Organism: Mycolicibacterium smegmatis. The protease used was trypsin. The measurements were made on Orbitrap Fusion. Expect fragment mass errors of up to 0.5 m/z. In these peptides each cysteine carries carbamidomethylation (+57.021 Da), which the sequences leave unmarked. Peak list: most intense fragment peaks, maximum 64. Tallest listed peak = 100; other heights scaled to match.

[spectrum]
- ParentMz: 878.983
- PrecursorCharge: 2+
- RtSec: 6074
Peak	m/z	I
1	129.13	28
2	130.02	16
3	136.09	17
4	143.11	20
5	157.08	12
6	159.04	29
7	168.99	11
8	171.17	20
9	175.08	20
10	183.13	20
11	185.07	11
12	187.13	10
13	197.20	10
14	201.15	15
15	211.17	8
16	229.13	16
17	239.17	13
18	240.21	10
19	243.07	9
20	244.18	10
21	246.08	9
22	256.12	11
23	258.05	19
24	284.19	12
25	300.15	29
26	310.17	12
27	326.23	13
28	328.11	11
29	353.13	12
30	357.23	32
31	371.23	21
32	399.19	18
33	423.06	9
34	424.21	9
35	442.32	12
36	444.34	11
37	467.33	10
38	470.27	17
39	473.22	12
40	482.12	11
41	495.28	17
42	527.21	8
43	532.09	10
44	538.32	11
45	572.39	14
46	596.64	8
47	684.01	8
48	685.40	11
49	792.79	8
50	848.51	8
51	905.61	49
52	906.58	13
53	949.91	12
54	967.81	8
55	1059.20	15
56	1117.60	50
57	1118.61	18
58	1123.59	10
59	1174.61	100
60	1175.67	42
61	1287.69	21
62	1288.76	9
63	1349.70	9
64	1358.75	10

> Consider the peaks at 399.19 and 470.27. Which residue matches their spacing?
The residue matching the gap of 71.08 is alanine (A), residue mass 71.04.

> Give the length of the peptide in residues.
17 residues.

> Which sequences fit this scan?
AVLDALGPDGYLVNIAR
Confidence in the match: 99%
Competing matches: -

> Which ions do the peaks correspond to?
* 175.08 = y1
* 246.08 = y2
* 473.22 = y4
* 572.39 = y5
* 685.40 = y6
* 848.51 = y7
* 905.61 = y8
* 1117.60 = y10
* 1174.61 = y11
* 1287.69 = y12
* 1358.75 = y13
* 171.17 = b2
* 284.19 = b3
* 399.19 = b4
* 470.27 = b5
* 157.08 = y1-18
* 229.13 = y2-17
* 143.11 = a2
* 256.12 = a3
* 371.23 = a4
* 442.32 = a5
* 136.09 = Y immonium
* 906.58 = y8 iso1
* 1118.61 = y10 iso1
* 1175.67 = y11 iso1
* 1288.76 = y12 iso1

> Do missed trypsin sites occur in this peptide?
Zero.

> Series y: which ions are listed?
y1, y2, y4, y5, y6, y7, y8, y10, y11, y12 and y13.

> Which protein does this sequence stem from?
D-isomer specific 2-hydroxyacid dehydrogenase (MSMEG_6126, A0R5A8), residues 228 to 244; it is shared, with other genes numbering 1.